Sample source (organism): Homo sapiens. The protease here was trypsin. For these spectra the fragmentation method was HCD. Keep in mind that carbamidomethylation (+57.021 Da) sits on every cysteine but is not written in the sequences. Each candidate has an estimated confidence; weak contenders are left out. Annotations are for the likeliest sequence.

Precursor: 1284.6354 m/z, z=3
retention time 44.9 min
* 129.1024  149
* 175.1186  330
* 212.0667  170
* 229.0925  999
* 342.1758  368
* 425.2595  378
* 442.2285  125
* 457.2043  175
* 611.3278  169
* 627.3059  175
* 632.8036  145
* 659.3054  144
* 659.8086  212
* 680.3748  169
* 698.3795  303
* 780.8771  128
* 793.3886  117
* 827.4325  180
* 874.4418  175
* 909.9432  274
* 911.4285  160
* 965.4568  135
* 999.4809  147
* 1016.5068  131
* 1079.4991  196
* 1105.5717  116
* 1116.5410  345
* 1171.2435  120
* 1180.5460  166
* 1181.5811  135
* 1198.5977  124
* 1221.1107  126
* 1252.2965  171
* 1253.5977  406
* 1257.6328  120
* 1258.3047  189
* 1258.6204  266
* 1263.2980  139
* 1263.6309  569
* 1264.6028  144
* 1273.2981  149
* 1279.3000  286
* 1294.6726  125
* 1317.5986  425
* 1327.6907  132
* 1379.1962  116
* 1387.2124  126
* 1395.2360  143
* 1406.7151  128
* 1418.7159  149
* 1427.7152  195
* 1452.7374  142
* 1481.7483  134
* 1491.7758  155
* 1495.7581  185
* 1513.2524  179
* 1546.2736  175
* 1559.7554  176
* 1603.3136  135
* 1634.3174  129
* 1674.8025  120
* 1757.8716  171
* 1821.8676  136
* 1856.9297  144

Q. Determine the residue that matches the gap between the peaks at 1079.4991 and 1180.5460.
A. The gap is 101.0469, which matches threonine (T), residue mass 101.0477.

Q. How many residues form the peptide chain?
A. Length: 32 residues.

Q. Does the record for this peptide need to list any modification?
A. Yes, report oxidation on M28.

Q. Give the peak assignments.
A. 175.1186 [y1 +R]; 425.2595 [y3 +HI]; 965.4568 [y7]; 1079.4991 [y8 +N]; 1180.5460 [y9 +T]; 1317.5986 [y10 +H]; 659.3054 [y10 2+]; 1559.7554 [y12 +NK]; 1674.8025 [y13 +D]; 1821.8676 [y14 +F]; 911.4285 [y14 2+]; 1181.5811 [y19 2+]; 1294.6726 [y21 2+ +LI]; 1513.2524 [y25 2+]; 1634.3174 [y27 2+ +LE]; 229.0925 [b2 +NN]; 342.1758 [b3 +I]; 457.2043 [b4 +D]; 698.3795 [b6 +KL]; 827.4325 [b7 +E]; 999.4809 [b9 +GD]; 1264.6028 [b11 +HQ]; 632.8036 [b11 2+]; 874.4418 [b15 2+]; 909.9432 [b16 2+ +A]; 1387.2124 [b24 2+]; 627.3059 [y10-CH4SO 2+]; 1427.7152 [y11-H2O]; 1495.7581 [y12-CH4SO]; 1418.7159 [y23-NH3 2+]; 212.0667 [b2-NH3]; 680.3748 [b6-H2O]; 1327.6907 [b23-H2O 2+]; 1263.2980 [parent-CH4SO 3+]; 659.8086 [y10 2+ iso1]; 1263.6309 [parent-CH4SO 3+ iso1]

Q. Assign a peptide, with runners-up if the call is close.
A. NNIDKLEGDHQLIQEALVFDNKHTNYTM(ox)EHIR - 0.99

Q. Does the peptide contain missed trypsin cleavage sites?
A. Missed cleavage count: 2; located after K5 and K22.